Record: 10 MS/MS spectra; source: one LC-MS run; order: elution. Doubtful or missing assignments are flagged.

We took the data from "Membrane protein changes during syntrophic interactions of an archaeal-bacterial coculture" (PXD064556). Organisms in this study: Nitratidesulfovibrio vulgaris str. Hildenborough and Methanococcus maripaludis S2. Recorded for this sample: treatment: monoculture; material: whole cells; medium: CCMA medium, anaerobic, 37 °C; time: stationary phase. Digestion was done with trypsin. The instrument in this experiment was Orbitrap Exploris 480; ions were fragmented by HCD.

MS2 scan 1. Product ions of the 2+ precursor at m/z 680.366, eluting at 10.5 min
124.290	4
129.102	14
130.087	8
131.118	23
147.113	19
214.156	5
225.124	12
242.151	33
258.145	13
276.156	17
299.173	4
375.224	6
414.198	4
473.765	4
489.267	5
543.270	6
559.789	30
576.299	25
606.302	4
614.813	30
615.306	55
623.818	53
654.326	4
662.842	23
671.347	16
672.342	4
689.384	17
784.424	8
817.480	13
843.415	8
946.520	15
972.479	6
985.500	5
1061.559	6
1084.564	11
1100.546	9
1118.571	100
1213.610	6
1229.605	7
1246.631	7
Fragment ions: y1 +K 147.11; y2 +E 276.16; y3 +V 375.22; y4 +N 489.27; y5 +S 576.30; y6 +I 689.38; y7 +K 817.48; y8 +E 946.52; y8^2+ 473.77; y9 +D 1061.56; y10 +G 1118.57; y10^2+ 559.79; y11 +Q 1246.63; y11^2+ 623.82; b2 +IQ 242.15; b3 +G 299.17; b4 +D 414.20; b7 +EKI 784.42; b9 +SN 985.50; b10 +V 1084.56; b11 +E 1213.61; y1-H2O 129.10; y1-NH3 130.09; y2-H2O 258.15; y11-NH3 1229.61; y11-H2O^2+ 614.81; y11-NH3^2+ 615.31; b2-NH3 225.12; a2 214.16
Best hit: IQGDEKISNVEK, confident

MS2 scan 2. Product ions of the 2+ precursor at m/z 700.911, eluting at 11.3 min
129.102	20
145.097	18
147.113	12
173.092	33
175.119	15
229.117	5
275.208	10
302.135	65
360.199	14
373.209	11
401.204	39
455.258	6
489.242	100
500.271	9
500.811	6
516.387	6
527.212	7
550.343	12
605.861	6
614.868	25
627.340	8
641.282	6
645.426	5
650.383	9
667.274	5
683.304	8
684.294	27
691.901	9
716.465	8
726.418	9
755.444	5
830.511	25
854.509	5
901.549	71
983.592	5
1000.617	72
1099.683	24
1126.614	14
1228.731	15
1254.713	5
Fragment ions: y1 +K 147.11; y2 +K 275.21; y4 +KI 516.39; y5 +E 645.43; y6 +A 716.47; y7 +N 830.51; y8 +A 901.55; y9 +V 1000.62; y9^2+ 500.81; y10 +V 1099.68; y10^2+ 550.34; y11 +E 1228.73; y11^2+ 614.87; y12^2+ +A 650.38; b2 +TA 173.09; b3 +E 302.14; b4 +V 401.20; b5 +V 500.27; b11 1126.61; b12 +K 1254.71; y1-H2O 129.10; y9-NH3 983.59; y11-H2O^2+ 605.86; a2 145.10; a4 373.21; parent-H2O^2+ 691.90; int. EV 229.12
Best hit: TAEVVANAEKIKK, confident

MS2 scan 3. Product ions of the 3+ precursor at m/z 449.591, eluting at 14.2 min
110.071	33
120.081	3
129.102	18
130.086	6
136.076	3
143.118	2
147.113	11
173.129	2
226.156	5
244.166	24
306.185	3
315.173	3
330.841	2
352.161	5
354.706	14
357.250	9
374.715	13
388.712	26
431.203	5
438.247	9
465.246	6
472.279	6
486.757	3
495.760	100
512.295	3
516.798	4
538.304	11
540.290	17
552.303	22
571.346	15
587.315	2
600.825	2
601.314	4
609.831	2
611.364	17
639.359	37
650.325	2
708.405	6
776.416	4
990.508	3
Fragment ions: y1 +K 147.11; y2 +P 244.17; y3 +L 357.25; y4 +D 472.28; y5 +V 571.35; y6 +H 708.41; y6^2+ 354.71; y10^2+ 516.80; b6 540.29; b7 +V 639.36; b8 +H 776.42; b8^2+ 388.71; b9^2+ +V 438.25; b10 +D 990.51; b10^2+ 495.76; b11^2+ +L 552.30; b12^2+ +P 600.83; y1-H2O 129.10; y1-NH3 130.09; y2-H2O 226.16; b10-H2O^2+ 486.76; a6 512.30; a7 611.36; int. HVD 352.16; int. HVDL 465.25; imm(H) 110.07
Best hit: TGRPGAVHVDLPK, confident

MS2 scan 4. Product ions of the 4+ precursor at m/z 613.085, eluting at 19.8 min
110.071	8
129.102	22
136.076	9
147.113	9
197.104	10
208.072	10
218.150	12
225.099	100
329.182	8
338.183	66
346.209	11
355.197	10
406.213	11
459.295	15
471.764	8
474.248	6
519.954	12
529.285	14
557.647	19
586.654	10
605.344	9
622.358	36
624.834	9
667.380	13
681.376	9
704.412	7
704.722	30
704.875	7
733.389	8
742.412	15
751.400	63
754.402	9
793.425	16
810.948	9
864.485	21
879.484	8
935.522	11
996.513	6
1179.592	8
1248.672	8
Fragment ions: y1 +K 147.11; y2 +A 218.15; y3 +Q 346.21; y4 +I 459.30; y5 +Y 622.36; y6 +E 751.40; y7 +I 864.49; y8 +A 935.52; y10 +DE 1179.59; y12^2+ +TK 704.88; y13^2+ +V 754.40; y14^2+ +L 810.95; y15^2+ +H 879.48; y15^3+ 586.65; y18^3+ +PEK 704.72; y19^3+ +I 742.41; b2 +SH 225.10; b3 +I 338.18; b8^2+ 471.76; b14^2+ 793.43; b14^3+ 529.29; y1-H2O 129.10; y3-NH3 329.18; y6-H2O 733.39; b7-H2O^2+ 406.21; a2 197.10; int. PEK 355.20; int. PEKHL 605.34; int. PEKHLV 704.41; imm(H) 110.07; imm(Y) 136.08
Best hit: SHIPEKHLVTKDEAIEYIQAK, confident

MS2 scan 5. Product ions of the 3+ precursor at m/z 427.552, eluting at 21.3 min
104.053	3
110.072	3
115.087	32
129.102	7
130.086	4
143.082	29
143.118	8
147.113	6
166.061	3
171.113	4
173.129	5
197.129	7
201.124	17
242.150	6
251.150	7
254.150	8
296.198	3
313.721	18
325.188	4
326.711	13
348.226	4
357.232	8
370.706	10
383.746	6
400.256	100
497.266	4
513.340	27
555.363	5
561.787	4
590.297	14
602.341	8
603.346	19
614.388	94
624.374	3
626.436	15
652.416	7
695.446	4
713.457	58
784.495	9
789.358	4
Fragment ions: y1 +K 147.11; y8^2+ 497.27; y9^2+ +E 561.79; y10^2+ +G 590.30; y1-H2O 129.10; y1-NH3 130.09; imm(M) 104.05
Best hit: TGEMSRIDLMK, probable
Another precursor seems to contribute: AAVTIPGVK, 2+, precursor 428.27. Ions: b2 143.08; b3 242.15; y4 400.26; y5 513.34; y6 614.39; y7 713.46; y8 784.50

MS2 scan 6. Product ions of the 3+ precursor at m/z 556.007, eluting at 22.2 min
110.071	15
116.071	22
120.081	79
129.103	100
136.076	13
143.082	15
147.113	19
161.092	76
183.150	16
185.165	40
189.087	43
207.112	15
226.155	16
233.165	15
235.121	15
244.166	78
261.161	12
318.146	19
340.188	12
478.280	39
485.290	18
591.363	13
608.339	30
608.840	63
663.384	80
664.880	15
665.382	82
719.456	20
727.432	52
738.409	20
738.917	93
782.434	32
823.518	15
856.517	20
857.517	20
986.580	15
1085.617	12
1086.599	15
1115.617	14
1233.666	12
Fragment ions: y1 +K 147.11; y7 823.52; y8 +Y 986.58; y9 +E 1115.62; y11^2+ +PL 663.38; y12^2+ +K 727.43; y12^3+ 485.29; y1-H2O 129.10; a2 185.17; int. PLE 340.19; imm(H) 110.07; imm(Y) 136.08
Best hit: IVKPLEYGLQHLKK, possible; or LVKPLEYGLQHLKK, possible
I/L variants: identical fragment masses.
Another precursor seems to contribute: TSFLMEVHKIPHPK, 3+, precursor 555.31. Ions: b2 189.09; y2 244.17; y4 478.28; y5 591.36; y6 719.46; y7 856.52

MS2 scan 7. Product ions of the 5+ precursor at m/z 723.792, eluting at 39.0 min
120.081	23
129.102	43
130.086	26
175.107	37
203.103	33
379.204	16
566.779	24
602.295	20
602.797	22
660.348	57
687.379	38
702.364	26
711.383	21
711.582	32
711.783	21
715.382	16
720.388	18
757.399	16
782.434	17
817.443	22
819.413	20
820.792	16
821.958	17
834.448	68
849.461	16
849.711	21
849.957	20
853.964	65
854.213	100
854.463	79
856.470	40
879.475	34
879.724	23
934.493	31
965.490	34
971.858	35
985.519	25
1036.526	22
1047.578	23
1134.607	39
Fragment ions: y7 819.41; y21^3+ 782.43; y22^3+ +D 820.79; y26^3+ 971.86; b2 +TT 203.10; b6 702.36; y1-H2O 129.10; y1-NH3 130.09; a2 175.11; parent-NH3^5+ 720.39
Best hit: TTEELKPENIDMAIIKDSGKLVEKISVDEIEK, possible
Another precursor seems to contribute: RQFLDPVEM[Oxidation]AMFNADVIR, 3+, precursor 723.36. Ions: b5 660.35; y6 687.38; b6 757.40; y7 834.45; b7 856.47; y8 965.49; b8 985.52; y9 1036.53

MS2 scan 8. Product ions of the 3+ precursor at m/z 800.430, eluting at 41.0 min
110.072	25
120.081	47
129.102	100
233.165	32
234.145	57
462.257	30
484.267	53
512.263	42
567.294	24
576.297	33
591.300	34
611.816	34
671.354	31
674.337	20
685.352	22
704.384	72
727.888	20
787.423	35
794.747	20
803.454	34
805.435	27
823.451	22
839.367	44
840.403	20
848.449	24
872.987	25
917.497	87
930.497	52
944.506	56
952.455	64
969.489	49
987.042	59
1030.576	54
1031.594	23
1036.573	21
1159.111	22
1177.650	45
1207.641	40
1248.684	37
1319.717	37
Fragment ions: y2 +SK 234.15; y4 +VE 462.26; y5 +E 591.30; y6 +I 704.38; y7 +V 803.45; y8 +N 917.50; y9 +L 1030.58; y10 +F 1177.65; y11 +A 1248.68; y12 +A 1319.72; y17^2+ 944.51; b4 512.26; b7 +PDD 839.37; b8 +L 952.46; b10^2+ +KA 576.30; b11^2+ +A 611.82; b12^2+ +F 685.35; b15^2+ +LNV 848.45; y1-H2O 129.10; b10-H2O^2+ 567.29; a2 233.17; a4 484.27; parent-NH3^3+ 794.75; imm(H) 110.07; imm(F) 120.08
Best hit: FLNHPDDLKAAFLNVIEVESK, confident

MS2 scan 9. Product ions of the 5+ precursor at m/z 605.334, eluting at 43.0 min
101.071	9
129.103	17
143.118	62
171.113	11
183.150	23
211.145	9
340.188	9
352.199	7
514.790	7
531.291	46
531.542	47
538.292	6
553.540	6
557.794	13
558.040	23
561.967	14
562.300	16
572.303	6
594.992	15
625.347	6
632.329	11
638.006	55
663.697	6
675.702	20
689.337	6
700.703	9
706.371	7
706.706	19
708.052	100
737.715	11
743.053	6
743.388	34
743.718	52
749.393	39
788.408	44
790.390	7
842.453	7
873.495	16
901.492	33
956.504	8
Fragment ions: y8^2+ 514.79; y9^2+ +D 572.30; y14^3+ 538.29; y15^2+ +A 842.45; y15^3+ 561.97; y16^3+ +V 594.99; y17^2+ +E 956.50; y17^3+ 638.01; y18^3+ +I 675.70; y19^3+ +P 708.05; b7 788.41; b8 +I 901.49; a8 873.50; int. PIE 340.19; imm(Q) 101.07; y15^3+ M+1 562.30
Best hit: VFRDNVGIPIEVAIAAVDDRLREQGNR, probable

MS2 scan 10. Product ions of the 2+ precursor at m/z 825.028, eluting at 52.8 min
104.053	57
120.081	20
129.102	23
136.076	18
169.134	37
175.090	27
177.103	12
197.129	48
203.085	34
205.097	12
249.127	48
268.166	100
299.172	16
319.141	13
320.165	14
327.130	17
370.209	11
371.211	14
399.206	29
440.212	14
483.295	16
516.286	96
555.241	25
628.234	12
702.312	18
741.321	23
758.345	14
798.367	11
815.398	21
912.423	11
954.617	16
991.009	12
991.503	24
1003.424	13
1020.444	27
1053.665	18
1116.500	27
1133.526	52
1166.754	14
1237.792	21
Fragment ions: y10 1053.67; y11 +L 1166.75; y12 +A 1237.79; b4 299.17; b6 +LA 483.30; y1-H2O 129.10
Best hit: GGALLALVEGVLLKAPK, probable